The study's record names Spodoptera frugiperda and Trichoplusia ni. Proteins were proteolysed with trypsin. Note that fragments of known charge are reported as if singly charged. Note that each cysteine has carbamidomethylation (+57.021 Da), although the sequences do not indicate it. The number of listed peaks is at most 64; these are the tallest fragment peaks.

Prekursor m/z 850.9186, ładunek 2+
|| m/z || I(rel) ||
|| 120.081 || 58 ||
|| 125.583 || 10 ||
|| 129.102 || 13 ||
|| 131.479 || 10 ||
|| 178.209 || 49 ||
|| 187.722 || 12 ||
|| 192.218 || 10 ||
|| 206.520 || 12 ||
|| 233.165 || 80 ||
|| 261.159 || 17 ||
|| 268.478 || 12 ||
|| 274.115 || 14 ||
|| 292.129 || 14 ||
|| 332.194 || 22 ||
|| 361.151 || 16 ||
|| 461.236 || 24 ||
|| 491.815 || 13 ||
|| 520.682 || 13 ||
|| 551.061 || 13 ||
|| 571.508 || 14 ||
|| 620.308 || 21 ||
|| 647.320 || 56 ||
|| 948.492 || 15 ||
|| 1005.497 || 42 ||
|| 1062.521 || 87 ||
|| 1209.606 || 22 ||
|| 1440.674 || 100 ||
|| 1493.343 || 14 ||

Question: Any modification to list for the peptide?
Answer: No, there is none to report.

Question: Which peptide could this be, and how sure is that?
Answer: IFSGSFGGSTLWENAK
Match confidence: 0.99
Not ruled out: -

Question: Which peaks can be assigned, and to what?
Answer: 1440.674 (y14), 1062.521 (y10), 233.165 (a2), 120.081 (Imm-F), 647.320 (y5), 1005.497 (y9), 461.236 (y4), 332.194 (y3), 1209.606 (y11), 261.159 (b2), 948.492 (y8), 292.129 (int(FSG)), 129.102 (y1-18)

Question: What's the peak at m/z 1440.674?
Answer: The ion observed at m/z 1440.674 is y14. It represents the last 14 residues (SGSFGGSTLWENAK), charge 1+.